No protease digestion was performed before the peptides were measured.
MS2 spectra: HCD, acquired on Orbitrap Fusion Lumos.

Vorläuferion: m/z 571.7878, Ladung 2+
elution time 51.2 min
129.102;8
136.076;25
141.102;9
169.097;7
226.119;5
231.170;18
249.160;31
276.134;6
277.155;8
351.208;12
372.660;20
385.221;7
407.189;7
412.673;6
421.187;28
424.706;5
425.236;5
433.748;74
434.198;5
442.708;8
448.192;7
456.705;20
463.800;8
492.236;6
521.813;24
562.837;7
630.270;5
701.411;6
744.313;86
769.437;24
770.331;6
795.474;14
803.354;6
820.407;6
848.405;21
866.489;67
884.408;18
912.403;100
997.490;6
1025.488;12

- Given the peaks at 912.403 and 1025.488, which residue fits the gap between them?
  Delta = 113.085; match: leucine or isoleucine (L/I) (residue mass 113.084).

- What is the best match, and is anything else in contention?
  YRYM(+15.99)NPAIV
Conf.: 0.99

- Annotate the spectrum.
  231.170  y2
630.270  b4
744.313  b5
372.660  b5++
421.187  b6++
912.403  b7
456.705  b7++
1025.488  b8
412.673  b6-NH3++
848.405  b7-CH4SO
448.192  b7-NH3++
884.408  a7
997.490  a8
141.102  int PA-CO
169.097  int PA
136.076  immonium Y

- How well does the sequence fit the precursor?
  The calculated m/z is 571.7868, so the error is +1.8 ppm.

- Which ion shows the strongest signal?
  The signal at m/z 912.403 is annotated b7: the first 7 residues (YRYMNPA), charge 1+.